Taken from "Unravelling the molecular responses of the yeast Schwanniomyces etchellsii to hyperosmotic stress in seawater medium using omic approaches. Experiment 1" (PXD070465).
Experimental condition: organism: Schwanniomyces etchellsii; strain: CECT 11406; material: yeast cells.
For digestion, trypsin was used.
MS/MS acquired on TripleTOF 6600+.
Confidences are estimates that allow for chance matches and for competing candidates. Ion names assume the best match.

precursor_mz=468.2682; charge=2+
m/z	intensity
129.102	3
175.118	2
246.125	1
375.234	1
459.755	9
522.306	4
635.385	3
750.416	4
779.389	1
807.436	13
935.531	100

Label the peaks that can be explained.
175.118 [y1+], 375.234 [y3+], 522.306 [y4+], 635.385 [y5+], 750.416 [y6+], 807.436 [y7+], 459.755 [p-NH3++], 935.531 [p+]

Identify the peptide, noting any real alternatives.
KGDLFTVR (confident)

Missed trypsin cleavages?
1 missed, following K1.

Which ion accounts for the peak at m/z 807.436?
At m/z 807.436: y7+, corresponding to the last 7 residues (GDLFTVR), charge 1+.

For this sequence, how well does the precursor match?
Error -1.9 ppm vs. calculated m/z 468.2691.